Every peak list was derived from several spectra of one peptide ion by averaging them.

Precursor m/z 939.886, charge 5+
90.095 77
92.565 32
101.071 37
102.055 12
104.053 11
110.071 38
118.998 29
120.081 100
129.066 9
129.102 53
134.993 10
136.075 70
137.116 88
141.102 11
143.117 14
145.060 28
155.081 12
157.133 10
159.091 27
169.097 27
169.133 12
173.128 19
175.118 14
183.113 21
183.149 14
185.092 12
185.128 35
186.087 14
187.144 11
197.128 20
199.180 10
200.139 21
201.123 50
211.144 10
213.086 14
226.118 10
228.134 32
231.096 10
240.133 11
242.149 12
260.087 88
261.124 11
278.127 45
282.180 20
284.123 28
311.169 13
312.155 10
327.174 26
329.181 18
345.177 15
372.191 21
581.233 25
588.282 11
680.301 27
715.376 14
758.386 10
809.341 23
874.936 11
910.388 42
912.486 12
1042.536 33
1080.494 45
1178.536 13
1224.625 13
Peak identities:
y1	175.118
y2	278.127
y5	581.233
y6	680.301
y7	809.341
y8	910.388
y10	1080.494
b2	145.060
b3	260.087
y11-H2O++	588.282
internal PAI	282.180
internal DPA	284.123
internal KES	345.177
imm(E)	102.055
imm(M)	104.053
imm(H)	110.071
imm(F)	120.081
Assignment: SGDIDPAIIFHLHDTLGMSVDAINKLLTKESGLLGLTEVTSDCR (60%)

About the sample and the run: The specimen is from Escherichia coli. The spectra were recorded with HCD fragmentation.